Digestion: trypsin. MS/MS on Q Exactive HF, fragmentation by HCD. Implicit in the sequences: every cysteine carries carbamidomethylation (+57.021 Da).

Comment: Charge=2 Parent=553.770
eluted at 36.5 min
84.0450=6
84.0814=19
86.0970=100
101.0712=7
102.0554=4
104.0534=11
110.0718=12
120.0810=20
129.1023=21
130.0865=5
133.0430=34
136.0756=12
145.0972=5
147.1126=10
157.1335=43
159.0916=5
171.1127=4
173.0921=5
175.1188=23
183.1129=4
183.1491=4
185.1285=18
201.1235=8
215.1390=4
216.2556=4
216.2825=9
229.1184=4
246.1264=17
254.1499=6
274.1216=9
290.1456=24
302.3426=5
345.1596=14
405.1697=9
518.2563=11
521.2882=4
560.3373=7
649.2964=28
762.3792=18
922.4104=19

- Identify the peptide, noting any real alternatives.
  ALCLMIDDR
Reliability: 0.99
Next best: -

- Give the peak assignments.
  175.1188 = y1; 290.1456 = y2; 405.1697 = y3; 518.2563 = y4; 649.2964 = y5; 762.3792 = y6; 922.4104 = y7; 185.1285 = b2; 345.1596 = b3; 157.1335 = a2; 201.1235 = int. ID-CO; 229.1184 = int. ID; 246.1264 = int. LC-CO; 274.1216 = int. LC; 86.0970 = immonium L/I; 104.0534 = immonium M; 133.0430 = immonium C(cam)

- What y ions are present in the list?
  y1, y2, y3, y4, y5, y6 and y7.

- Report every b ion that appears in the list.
  b2 and b3.